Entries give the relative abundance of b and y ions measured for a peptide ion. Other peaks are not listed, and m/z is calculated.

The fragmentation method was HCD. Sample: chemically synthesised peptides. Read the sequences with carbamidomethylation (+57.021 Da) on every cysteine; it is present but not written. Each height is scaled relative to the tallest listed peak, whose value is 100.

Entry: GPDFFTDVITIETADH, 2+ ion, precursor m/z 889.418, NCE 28
• mass=155.081 y=13.0 label=b(2)+
• mass=156.077 y=29.0 label=y(1)+
• mass=270.108 y=93.0 label=b(3)+
• mass=271.104 y=22.0 label=y(2)+
• mass=342.141 y=14.0 label=y(3)+
• mass=417.177 y=50.0 label=b(4)+
• mass=443.188 y=33.0 label=y(4)+
• mass=564.245 y=36.0 label=b(5)+
• mass=572.231 y=45.0 label=y(5)+
• mass=665.293 y=14.0 label=b(6)+
• mass=685.315 y=24.0 label=y(6)+
• mass=780.320 y=16.0 label=b(7)+
• mass=786.363 y=76.0 label=y(7)+
• mass=860.907 y=4.0 label=y(15)++
• mass=879.388 y=22.0 label=b(8)+
• mass=899.447 y=75.0 label=y(8)+
• mass=992.472 y=14.0 label=b(9)+
• mass=998.515 y=29.0 label=y(9)+
• mass=1093.520 y=5.0 label=b(10)+
• mass=1113.542 y=48.0 label=y(10)+
• mass=1206.604 y=4.0 label=b(11)+
• mass=1214.590 y=100.0 label=y(11)+
• mass=1335.647 y=1.0 label=b(12)+
• mass=1361.658 y=56.0 label=y(12)+
• mass=1508.727 y=12.0 label=y(13)+
• mass=1622.758 y=2.0 label=b(15)+
• mass=1623.754 y=9.0 label=y(14)+

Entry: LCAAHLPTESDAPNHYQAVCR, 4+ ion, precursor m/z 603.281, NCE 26
• mass=274.122 y=59.2 label=b(2)+
• mass=277.131 y=10.2 label=b(5)++
• mass=333.673 y=20.4 label=b(6)++
• mass=432.723 y=6.1 label=b(8)++
• mass=497.245 y=14.3 label=b(9)++
• mass=505.255 y=16.3 label=y(4)+
• mass=553.255 y=53.1 label=b(5)+
• mass=572.769 y=51.0 label=y(9)++
• mass=582.262 y=69.4 label=y(15)+++
• mass=598.274 y=16.3 label=b(11)++
• mass=608.288 y=61.2 label=y(10)++
• mass=619.956 y=8.2 label=y(16)+++
• mass=633.314 y=12.2 label=y(5)+
• mass=633.793 y=10.2 label=b(12)++
• mass=665.643 y=10.2 label=y(17)+++
• mass=665.802 y=28.6 label=y(11)++
• mass=666.339 y=51.0 label=b(6)+
• mass=689.322 y=24.5 label=y(18)+++
• mass=709.318 y=49.0 label=y(12)++
• mass=713.001 y=100.0 label=y(19)+++
• mass=766.344 y=81.6 label=y(20)+++
• mass=773.839 y=20.4 label=y(13)++
• mass=796.377 y=14.3 label=y(6)+
• mass=824.363 y=20.4 label=y(14)++
• mass=872.889 y=79.6 label=y(15)++
• mass=933.436 y=6.1 label=y(7)+
• mass=993.482 y=10.2 label=b(9)+

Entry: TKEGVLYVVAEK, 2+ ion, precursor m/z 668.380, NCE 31
• mass=147.113 y=13.0 label=y(1)+
• mass=230.150 y=55.0 label=b(2)+
• mass=276.155 y=11.0 label=y(2)+
• mass=347.193 y=22.0 label=y(3)+
• mass=359.193 y=30.0 label=b(3)+
• mass=416.214 y=4.0 label=b(4)+
• mass=446.261 y=21.0 label=y(4)+
• mass=515.282 y=12.0 label=b(5)+
• mass=545.329 y=15.0 label=y(5)+
• mass=617.856 y=25.0 label=y(11)++
• mass=628.366 y=7.0 label=b(6)+
• mass=708.393 y=23.0 label=y(6)+
• mass=791.430 y=5.0 label=b(7)+
• mass=821.477 y=40.0 label=y(7)+
• mass=890.498 y=8.0 label=b(8)+
• mass=920.545 y=9.0 label=y(8)+
• mass=977.567 y=53.0 label=y(9)+
• mass=989.567 y=7.0 label=b(9)+
• mass=1060.604 y=4.0 label=b(10)+
• mass=1106.609 y=100.0 label=y(10)+
• mass=1189.646 y=4.0 label=b(11)+

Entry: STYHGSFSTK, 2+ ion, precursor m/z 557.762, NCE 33
• mass=147.113 y=55.0 label=y(1)+
• mass=189.087 y=17.0 label=b(2)+
• mass=248.160 y=25.0 label=y(2)+
• mass=335.193 y=13.0 label=y(3)+
• mass=382.190 y=79.0 label=y(7)++
• mass=463.722 y=29.0 label=y(8)++
• mass=482.261 y=9.0 label=y(4)+
• mass=489.209 y=17.0 label=b(4)+
• mass=514.246 y=12.0 label=y(9)++
• mass=546.231 y=9.0 label=b(5)+
• mass=569.293 y=12.0 label=y(5)+
• mass=626.314 y=100.0 label=y(6)+
• mass=633.263 y=14.0 label=b(6)+
• mass=763.373 y=75.0 label=y(7)+
• mass=780.331 y=13.0 label=b(7)+
• mass=867.363 y=6.0 label=b(8)+
• mass=926.437 y=30.0 label=y(8)+

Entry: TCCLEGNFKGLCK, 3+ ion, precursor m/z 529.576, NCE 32
• mass=147.113 y=34.0 label=y(1)+
• mass=262.086 y=54.0 label=b(2)+
• mass=303.176 y=5.0 label=y(5)++
• mass=307.143 y=32.0 label=y(2)+
• mass=376.710 y=4.0 label=y(6)++
• mass=420.228 y=6.0 label=y(3)+
• mass=422.116 y=8.0 label=b(3)+
• mass=433.731 y=5.0 label=y(7)++
• mass=462.242 y=31.0 label=y(8)++
• mass=477.249 y=54.0 label=y(4)+
• mass=526.763 y=60.0 label=y(9)++
• mass=535.200 y=4.0 label=b(4)+
• mass=583.305 y=58.0 label=y(10)++
• mass=605.344 y=19.0 label=y(5)+
• mass=663.321 y=100.0 label=y(11)++
• mass=743.336 y=19.0 label=y(12)++
• mass=752.412 y=16.0 label=y(6)+
• mass=866.455 y=7.0 label=y(7)+
• mass=923.477 y=45.0 label=y(8)+
• mass=1052.519 y=44.0 label=y(9)+
• mass=1165.603 y=8.0 label=y(10)+

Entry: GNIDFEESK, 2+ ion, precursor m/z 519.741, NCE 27
• mass=147.113 y=3.0 label=y(1)+
• mass=172.072 y=53.0 label=b(2)+
• mass=234.145 y=15.0 label=y(2)+
• mass=285.156 y=8.0 label=b(3)+
• mass=363.187 y=8.0 label=y(3)+
• mass=400.183 y=3.0 label=b(4)+
• mass=434.208 y=8.0 label=y(7)++
• mass=491.230 y=1.0 label=y(8)++
• mass=492.230 y=14.0 label=y(4)+
• mass=639.298 y=59.0 label=y(5)+
• mass=754.325 y=100.0 label=y(6)+
• mass=867.409 y=42.0 label=y(7)+

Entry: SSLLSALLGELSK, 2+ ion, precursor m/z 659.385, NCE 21
• mass=147.113 y=8.0 label=y(1)+
• mass=175.071 y=8.0 label=b(2)+
• mass=234.145 y=19.0 label=y(2)+
• mass=288.155 y=69.0 label=b(3)+
• mass=347.229 y=12.0 label=y(3)+
• mass=401.239 y=50.0 label=b(4)+
• mass=476.271 y=18.0 label=y(4)+
• mass=488.271 y=18.0 label=b(5)+
• mass=515.811 y=7.0 label=y(10)++
• mass=533.293 y=97.0 label=y(5)+
• mass=559.309 y=18.0 label=b(6)+
• mass=572.353 y=21.0 label=y(11)++
• mass=615.869 y=2.0 label=y(12)++
• mass=646.377 y=48.0 label=y(6)+
• mass=672.393 y=24.0 label=b(7)+
• mass=759.461 y=40.0 label=y(7)+
• mass=785.477 y=21.0 label=b(8)+
• mass=830.498 y=40.0 label=y(8)+
• mass=842.498 y=5.0 label=b(9)+
• mass=917.530 y=100.0 label=y(9)+
• mass=971.541 y=5.0 label=b(10)+
• mass=1030.614 y=33.0 label=y(10)+
• mass=1084.625 y=4.0 label=b(11)+
• mass=1143.698 y=5.0 label=y(11)+
• mass=1171.657 y=3.0 label=b(12)+

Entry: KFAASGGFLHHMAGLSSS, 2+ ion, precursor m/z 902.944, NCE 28
• mass=276.171 y=14.0 label=b(2)+
• mass=280.114 y=13.0 label=y(3)+
• mass=347.208 y=18.0 label=b(3)+
• mass=418.245 y=17.0 label=b(4)+
• mass=505.277 y=12.0 label=b(5)+
• mass=521.257 y=12.0 label=y(6)+
• mass=562.298 y=9.0 label=b(6)+
• mass=577.299 y=24.0 label=b(11)++
• mass=619.320 y=5.0 label=b(7)+
• mass=642.819 y=34.0 label=b(12)++
• mass=652.297 y=13.0 label=y(7)+
• mass=678.338 y=48.0 label=b(13)++
• mass=706.848 y=75.0 label=b(14)++
• mass=763.390 y=100.0 label=b(15)++
• mass=765.362 y=16.0 label=y(16)++
• mass=766.388 y=10.0 label=b(8)+
• mass=789.356 y=48.0 label=y(8)+
• mass=806.906 y=55.0 label=b(16)++
• mass=838.896 y=19.0 label=y(17)++
• mass=850.422 y=38.0 label=b(17)++
• mass=879.472 y=16.0 label=b(9)+
• mass=926.415 y=25.0 label=y(9)+
• mass=1016.531 y=43.0 label=b(10)+
• mass=1039.499 y=11.0 label=y(10)+
• mass=1153.590 y=27.0 label=b(11)+
• mass=1243.589 y=8.0 label=y(12)+
• mass=1284.631 y=14.0 label=b(12)+
• mass=1300.610 y=17.0 label=y(13)+
• mass=1387.642 y=23.0 label=y(14)+
• mass=1458.679 y=11.0 label=y(15)+
• mass=1529.717 y=11.0 label=y(16)+

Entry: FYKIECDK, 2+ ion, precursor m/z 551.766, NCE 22
• mass=147.113 y=17.0 label=y(1)+
• mass=262.140 y=5.0 label=y(2)+
• mass=311.139 y=47.0 label=b(2)+
• mass=396.700 y=100.0 label=y(6)++
• mass=422.170 y=16.0 label=y(3)+
• mass=439.234 y=13.0 label=b(3)+
• mass=478.231 y=54.0 label=y(7)++
• mass=551.213 y=31.0 label=y(4)+
• mass=664.297 y=85.0 label=y(5)+
• mass=681.361 y=9.0 label=b(5)+
• mass=792.392 y=98.0 label=y(6)+
• mass=841.391 y=2.0 label=b(6)+
• mass=955.455 y=8.0 label=y(7)+
• mass=956.418 y=14.0 label=b(7)+

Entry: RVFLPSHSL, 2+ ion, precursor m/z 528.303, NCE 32
• mass=110.071 y=75.0 label=imm H
• mass=132.102 y=4.0 label=y(1)+
• mass=219.134 y=13.0 label=y(2)+
• mass=307.195 y=2.0 label=b(5)++
• mass=356.193 y=11.0 label=y(3)+
• mass=403.245 y=6.0 label=b(3)+
• mass=419.240 y=30.0 label=b(7)++
• mass=443.225 y=3.0 label=y(4)+
• mass=462.756 y=41.0 label=b(8)++
• mass=516.329 y=44.0 label=b(4)+
• mass=540.278 y=9.0 label=y(5)+
• mass=613.382 y=5.0 label=b(5)+
• mass=653.362 y=2.0 label=y(6)+
• mass=700.414 y=100.0 label=b(6)+
• mass=837.473 y=11.0 label=b(7)+